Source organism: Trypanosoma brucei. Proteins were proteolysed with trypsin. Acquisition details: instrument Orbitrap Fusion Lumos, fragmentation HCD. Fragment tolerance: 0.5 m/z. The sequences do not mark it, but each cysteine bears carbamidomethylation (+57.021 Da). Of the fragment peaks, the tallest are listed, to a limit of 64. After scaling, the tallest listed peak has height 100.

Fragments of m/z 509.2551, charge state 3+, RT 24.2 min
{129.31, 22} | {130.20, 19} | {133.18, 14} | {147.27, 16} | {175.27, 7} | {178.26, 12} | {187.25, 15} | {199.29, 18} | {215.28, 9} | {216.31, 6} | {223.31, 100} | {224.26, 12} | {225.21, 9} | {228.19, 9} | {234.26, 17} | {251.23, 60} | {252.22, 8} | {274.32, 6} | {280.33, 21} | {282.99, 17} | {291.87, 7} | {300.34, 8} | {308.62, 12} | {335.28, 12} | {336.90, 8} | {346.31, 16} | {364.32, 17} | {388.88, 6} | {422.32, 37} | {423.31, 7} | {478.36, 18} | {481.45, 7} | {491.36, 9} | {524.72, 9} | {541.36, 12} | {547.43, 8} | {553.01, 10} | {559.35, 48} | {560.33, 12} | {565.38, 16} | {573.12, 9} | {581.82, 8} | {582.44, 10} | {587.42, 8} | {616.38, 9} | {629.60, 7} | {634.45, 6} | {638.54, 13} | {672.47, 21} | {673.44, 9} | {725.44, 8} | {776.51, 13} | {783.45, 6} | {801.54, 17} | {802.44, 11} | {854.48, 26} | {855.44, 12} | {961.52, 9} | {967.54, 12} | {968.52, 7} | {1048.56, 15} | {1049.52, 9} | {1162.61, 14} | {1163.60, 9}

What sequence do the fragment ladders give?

In neutral form, the 3+ precursor at m/z 509.2551 has a mass of 1524.743 Da.

For the y series, read from the C-terminus and start from water plus a proton (19.018):
y1 147.27: +128.25 = K/Q
y2 234.26: +86.99 = S
y3 335.28: +101.02 = T
y4 422.32: +87.04 = S
y5 559.35: +137.03 = H
y6 672.47: +113.12 = L/I
y7 801.54: +129.07 = E
y8 961.52: +159.98 = C(+57.02)
y9 1048.56: +87.04 = S
y10 1162.61: +114.05 = N
Taking the last y ion from MH+ leaves 363.14 = residues not identified by this step

Series: b; read from: N-terminus; start: a proton (1.007):
b2 251.23: +250.22 = a gap (could be H + L/I, or S + Y, in either order)
b3 364.32: +113.09 = L/I
b4 478.36: +114.04 = N
b5 565.38: +87.02 = S
b6 725.44: +160.06 = C(+57.02)
b7 854.48: +129.04 = E
b8 967.54: +113.06 = L/I

What the steps support is [250.22]LNSCELHSTS(K/Q); they leave the rest open. L = Leu or Ile.

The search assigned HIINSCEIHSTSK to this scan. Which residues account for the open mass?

HI weighs 250.143, for the gap of 250.22.
Total: 1524.735 Da calculated, 1524.743 Da from the precursor.

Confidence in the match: 99%
Fragment ions:
- 223.31: a2+
- 251.23: b2+
- 559.35: y5+
- 422.32: y4+
- 854.48: b7+
- 672.47: y6+
- 280.33: y5++
- 478.36: b4+
- 364.32: b3+
- 801.54: y7+
- 234.26: y2+
- 147.27: y1+
- 565.38: b5+
- 346.31: b3-H2O+
- 1048.56: y9+
- 1162.61: y10+
- 855.44: b7+ iso1
- 560.33: y5+ iso1
- 541.36: y5-H2O+
- 967.54: b8+
- 335.28: y3+
- 553.01: b9++
- 961.52: y8+
- 1049.52: y9+ iso1
- 1163.60: y10+ iso1
- 524.72: y9++
- 673.44: y6+ iso1
- 725.44: b6+
- 336.90: y6++
- 581.82: y10++
- 587.42: b10-H2O++
- 547.43: b5-H2O+
- 423.31: y4+ iso1
- 629.60: y11-H2O++
- 481.45: y8++
- 968.52: b8+ iso1
- 783.45: y7-H2O+